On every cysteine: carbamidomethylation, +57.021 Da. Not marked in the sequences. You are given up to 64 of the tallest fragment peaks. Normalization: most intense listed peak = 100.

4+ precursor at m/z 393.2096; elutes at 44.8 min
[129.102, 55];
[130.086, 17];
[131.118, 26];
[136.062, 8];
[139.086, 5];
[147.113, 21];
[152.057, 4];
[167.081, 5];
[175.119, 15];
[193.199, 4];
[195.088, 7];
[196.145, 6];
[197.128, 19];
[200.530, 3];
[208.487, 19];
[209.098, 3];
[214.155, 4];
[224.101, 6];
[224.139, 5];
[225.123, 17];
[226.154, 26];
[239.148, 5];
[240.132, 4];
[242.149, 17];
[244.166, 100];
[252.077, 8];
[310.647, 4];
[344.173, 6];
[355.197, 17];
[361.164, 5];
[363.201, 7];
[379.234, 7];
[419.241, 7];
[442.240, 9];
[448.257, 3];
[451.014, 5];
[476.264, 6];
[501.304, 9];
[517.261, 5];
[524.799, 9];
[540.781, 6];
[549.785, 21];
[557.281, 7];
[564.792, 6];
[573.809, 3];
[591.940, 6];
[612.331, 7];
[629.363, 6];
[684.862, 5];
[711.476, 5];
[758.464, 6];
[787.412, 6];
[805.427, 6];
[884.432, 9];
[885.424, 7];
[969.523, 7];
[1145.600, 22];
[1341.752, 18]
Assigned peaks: y(1) +K (147.113) | y(2) +P (244.166) | y(4) +KE (501.304) | y(5) +Q (629.363) | y(6)++ +K (379.234) | y(9)++ +PGH (524.799) | b(2) +LQ (242.149) | y(1)-H2O (129.102) | y(1)-NH3 (130.086) | y(2)-H2O (226.154) | y(3)-H2O (355.197) | y(5)-NH3 (612.331) | b(2)-H2O (224.139) | b(2)-NH3 (225.123) | a(2) (214.155)
Peptide candidates:
1. LQLS(ph)PGHKQKEPK (confidence 0.99)
Mods: phosphorylation on S4
Theoretical neutral mass: 1568.8076 Da
Precursor mass error: +1.1 ppm
Intensity explained: 48%
Backbone bonds with an ion: 7 of 12
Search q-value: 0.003
Protein: Neutrophil cytosol factor 2 (Ncf2, O70145)
Protein's organism: Mus musculus
Order not fixed by the main ion series: L1-Q2, L3-S4, P5-H7, K10-E11

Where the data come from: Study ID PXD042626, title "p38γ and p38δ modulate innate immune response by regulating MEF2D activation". The sample was prepared from Mus musculus. The proteins underwent trypsin digestion. MS used: Q Exactive HF.